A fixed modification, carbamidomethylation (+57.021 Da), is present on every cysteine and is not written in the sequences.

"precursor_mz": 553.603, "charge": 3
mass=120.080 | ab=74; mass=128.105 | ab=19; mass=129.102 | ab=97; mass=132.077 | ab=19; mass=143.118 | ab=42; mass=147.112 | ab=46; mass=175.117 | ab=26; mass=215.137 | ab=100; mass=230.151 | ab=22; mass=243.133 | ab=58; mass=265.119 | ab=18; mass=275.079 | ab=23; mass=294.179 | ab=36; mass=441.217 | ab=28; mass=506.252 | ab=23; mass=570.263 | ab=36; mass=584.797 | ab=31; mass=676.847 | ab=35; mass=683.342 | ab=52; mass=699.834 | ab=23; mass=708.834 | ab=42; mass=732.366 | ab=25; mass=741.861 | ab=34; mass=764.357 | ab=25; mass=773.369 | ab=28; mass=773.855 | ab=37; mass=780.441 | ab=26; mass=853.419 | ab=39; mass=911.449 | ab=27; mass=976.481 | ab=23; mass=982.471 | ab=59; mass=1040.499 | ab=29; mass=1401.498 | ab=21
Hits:
#1 LEM[Oxidation]TKEDLLEM[Oxidation]FK (almost certain)
Modifications: oxidation on M3 and oxidation on M11
Explained intensity: 64%
Bonds covered: 10 of 12
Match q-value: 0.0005
Precursor neutral mass: 1657.787 Da
Fragment annotation:
ion	m/z
imm F	120.080
y1-H2O	129.102
y1	147.112
a2	215.137
int. TK	230.151
b2	243.133
y2	294.179
y3	441.217
y4	570.263
y9²⁺	584.797
y5	683.342
y11-H2O²⁺	699.834
y11²⁺	708.834
y12-H2O²⁺	764.357
y12²⁺	773.369
y7	911.449
b8	976.481
y8	1040.499

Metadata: Sample origin: Caenorhabditis elegans. Experimental condition: material: embryos; treatment: heat stress (26 °C); extract: GFP-Trap immunoprecipitation. Digested with trypsin. Mass spectrometer Orbitrap Exploris 480, fragmentation HCD.